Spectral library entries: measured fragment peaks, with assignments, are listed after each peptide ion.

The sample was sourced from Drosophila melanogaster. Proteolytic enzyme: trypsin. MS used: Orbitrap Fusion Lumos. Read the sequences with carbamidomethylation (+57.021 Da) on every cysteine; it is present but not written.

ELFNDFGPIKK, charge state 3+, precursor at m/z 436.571
"120.062","7";
"120.080","100" = imm F;
"129.066","5";
"129.101","13" = y1-H2O;
"130.085","7" = y1-NH3;
"132.566","3";
"147.112","11" = y1;
"175.119","5";
"182.140","4";
"197.128","53";
"215.139","23" = a2;
"217.096","9";
"230.076","10" = internal ND;
"235.108","13";
"243.179","6" = y4^2+;
"262.119","8" = internal FN;
"271.687","6" = y5^2+;
"275.207","15" = y2;
"345.223","13" = y6^2+;
"365.291","5";
"377.145","23" = internal FND;
"402.733","12" = y7^2+;
"418.249","24";
"442.241","6";
"459.758","19" = y8^2+;
"485.348","16" = y4;
"524.781","9" = y9-NH3^2+;
"533.791","2";
"542.370","52" = y5;
"689.430","48" = y6;
"786.453","11" = y7-H2O;
"804.455","40" = y7;
"901.470","26" = y8-NH3;
"918.515","25" = y8;
"1065.575","43" = y9
Chance of being right: 0.99

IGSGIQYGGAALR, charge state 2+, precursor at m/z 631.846
"134.966","2";
"136.073","2" = imm Y;
"141.064","2";
"143.115","3" = a2;
"171.111","4" = b2;
"175.117","5" = y1;
"185.164","36";
"205.063","8";
"211.191","2";
"213.159","19";
"243.133","3";
"248.106","3";
"276.100","6";
"287.171","5" = a4;
"312.174","4";
"315.167","7" = b4;
"316.114","4";
"335.145","3";
"342.214","3" = y3-NH3;
"382.246","3";
"398.181","3";
"400.253","7";
"415.195","4";
"434.220","6";
"500.262","4";
"522.311","8";
"528.274","6";
"529.269","2";
"544.316","17" = y6;
"563.258","12";
"609.344","9";
"634.298","44";
"671.324","5";
"696.375","17";
"697.359","5";
"707.387","26" = y7;
"708.379","6";
"733.367","25";
"752.850","6";
"804.399","6";
"805.394","16";
"806.411","6";
"809.430","6";
"835.441","40" = y8;
"836.431","13";
"919.434","17";
"920.427","48";
"924.451","5";
"1005.511","8";
"1031.456","5";
"1048.481","17";
"1049.470","100";
"1085.420","5";
"1092.546","6";
"1149.582","16" = y12;
"1162.574","13";
"1261.664","35"
Chance of being right: 0.99

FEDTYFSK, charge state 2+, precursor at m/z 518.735
"120.080","12" = imm F;
"127.920","1";
"129.101","2" = y1-H2O;
"136.074","5" = imm Y;
"149.043","21";
"167.054","11";
"221.083","6";
"223.062","6";
"225.040","2";
"229.152","9";
"239.094","7";
"249.122","11" = a2;
"277.118","2" = b2;
"281.050","43";
"283.031","2";
"299.061","100";
"326.966","2";
"341.017","6";
"344.975","20";
"359.026","20";
"381.213","3" = y3;
"413.523","2";
"415.036","44";
"450.715","2";
"645.316","3" = y5;
"760.347","17" = y6;
"779.491","4";
"806.475","4";
"807.466","10";
"889.396","10" = y7;
"973.580","3"
Chance of being right: 0.99

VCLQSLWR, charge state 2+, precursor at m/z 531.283
"117.101","7";
"120.080","2";
"150.804","1";
"175.118","2" = y1;
"201.123","3" = internal SL;
"204.051","2";
"232.112","6" = a2;
"243.079","5";
"246.127","5" = internal CL-CO;
"260.105","23" = b2;
"267.145","2";
"274.123","3" = internal CL;
"282.184","4";
"361.199","6" = y2;
"472.738","3" = y7-H2O^2+;
"474.280","4" = y3;
"482.248","1";
"513.301","5";
"514.273","3";
"561.314","24" = y4;
"672.347","7" = y5-NH3;
"689.372","45" = y5;
"743.111","3";
"785.429","4" = y6-NH3;
"802.454","100" = y6;
"833.385","4";
"962.488","29" = y7;
"963.478","11"
Chance of being right: 0.99